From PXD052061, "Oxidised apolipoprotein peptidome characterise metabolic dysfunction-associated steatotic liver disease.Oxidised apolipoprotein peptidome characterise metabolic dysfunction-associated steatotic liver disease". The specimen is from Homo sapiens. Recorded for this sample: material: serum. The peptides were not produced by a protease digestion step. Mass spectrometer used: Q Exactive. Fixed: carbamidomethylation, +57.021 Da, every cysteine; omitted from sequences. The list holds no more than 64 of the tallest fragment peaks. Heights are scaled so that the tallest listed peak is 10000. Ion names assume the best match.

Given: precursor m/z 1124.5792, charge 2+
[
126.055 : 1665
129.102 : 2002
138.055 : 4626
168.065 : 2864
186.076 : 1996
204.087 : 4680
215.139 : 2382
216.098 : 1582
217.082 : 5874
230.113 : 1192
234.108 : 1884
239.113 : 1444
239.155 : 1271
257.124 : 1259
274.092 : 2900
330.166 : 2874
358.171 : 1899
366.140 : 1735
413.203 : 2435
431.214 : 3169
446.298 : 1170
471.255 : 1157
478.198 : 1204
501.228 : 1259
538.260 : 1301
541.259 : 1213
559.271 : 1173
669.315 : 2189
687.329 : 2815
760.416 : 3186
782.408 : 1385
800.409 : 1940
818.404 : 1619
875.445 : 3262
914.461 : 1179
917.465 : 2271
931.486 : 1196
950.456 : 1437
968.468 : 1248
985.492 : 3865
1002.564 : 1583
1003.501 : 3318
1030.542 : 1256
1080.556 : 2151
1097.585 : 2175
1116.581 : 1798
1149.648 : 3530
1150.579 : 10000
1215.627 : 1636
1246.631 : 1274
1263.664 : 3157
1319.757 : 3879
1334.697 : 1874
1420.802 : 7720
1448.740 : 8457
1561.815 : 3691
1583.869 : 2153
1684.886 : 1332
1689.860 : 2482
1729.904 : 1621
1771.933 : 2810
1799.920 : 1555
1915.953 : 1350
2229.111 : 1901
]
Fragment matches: y2 +NT 234.11 | y7 760.42 | y8 +D 875.45 | y9 +Q 1003.50 | y10 +F 1150.58 | y11 +L 1263.66 | y12 +A 1334.70 | y13 +N 1448.74 | y14 +L 1561.82 | y15 +Q 1689.86 | b2 +SE 217.08 | b3 +L 330.17 | b4 +T 431.21 | b5 +Q 559.27 | b6 +Q 687.33 | b7 +L 800.41 | b8 +N 914.46 | b9 +A 985.49 | b15 1729.90 | b17 +GE 1915.95 | y2-H2O 216.10 | y5-H2O 501.23 | y11-NH3 1246.63 | y16-H2O 1799.92 | b4-H2O 413.20 | b5-H2O 541.26 | b6-H2O 669.32 | b7-H2O 782.41 | b9-NH3 968.47 | b10-H2O 1080.56 | int LT 215.14 | int TQ 230.11 | int QQ 257.12 | int TQQ 358.17 | int LTQQ 471.26
Candidates, best first:
* SELTQQLNALFQDKLGEVNT: 99%
Precursor error: +2.5 ppm | Intensity explained: 58% | Backbone bonds with an ion: 15 of 19 | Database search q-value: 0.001 | Taxon: Homo sapiens | Precursor neutral mass: 2247.144 Da